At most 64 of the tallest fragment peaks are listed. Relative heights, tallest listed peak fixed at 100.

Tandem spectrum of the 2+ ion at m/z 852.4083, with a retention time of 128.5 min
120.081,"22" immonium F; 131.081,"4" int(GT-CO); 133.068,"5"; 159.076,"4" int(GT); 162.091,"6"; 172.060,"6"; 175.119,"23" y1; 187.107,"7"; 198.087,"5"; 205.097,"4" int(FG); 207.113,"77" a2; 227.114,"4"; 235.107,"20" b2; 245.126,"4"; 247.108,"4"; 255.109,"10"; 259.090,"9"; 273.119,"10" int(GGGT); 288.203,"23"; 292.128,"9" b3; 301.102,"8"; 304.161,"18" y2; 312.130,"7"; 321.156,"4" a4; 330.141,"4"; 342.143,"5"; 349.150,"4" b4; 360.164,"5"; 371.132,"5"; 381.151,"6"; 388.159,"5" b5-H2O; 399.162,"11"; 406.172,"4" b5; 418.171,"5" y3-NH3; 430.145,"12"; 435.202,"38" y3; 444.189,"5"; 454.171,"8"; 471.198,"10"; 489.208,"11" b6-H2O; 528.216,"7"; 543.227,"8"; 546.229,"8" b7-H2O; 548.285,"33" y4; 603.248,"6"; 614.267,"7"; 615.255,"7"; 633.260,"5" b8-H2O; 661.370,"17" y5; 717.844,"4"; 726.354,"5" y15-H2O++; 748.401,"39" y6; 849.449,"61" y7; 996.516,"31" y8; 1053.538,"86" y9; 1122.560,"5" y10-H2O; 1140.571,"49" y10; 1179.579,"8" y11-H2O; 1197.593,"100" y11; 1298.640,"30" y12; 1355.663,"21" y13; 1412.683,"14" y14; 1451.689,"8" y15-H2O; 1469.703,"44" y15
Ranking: {"SFGGGTGSGFTSLLMER": "confident"}
Elemental formula: C73H114N20O25S | Mass error: +2.1 ppm | Intensity explained: 80% | Backbone bonds with an ion: 15 of 16 | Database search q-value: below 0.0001 | Order taken from the database: S1-F2

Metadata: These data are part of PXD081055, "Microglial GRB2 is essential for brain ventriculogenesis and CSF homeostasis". Sample organism: Mus musculus. Recorded for this sample: material: whole brain; genotype: wild type (Grb2 fl/fl control). Proteins were cut into peptides with trypsin. Acquisition: HCD on Q Exactive Plus.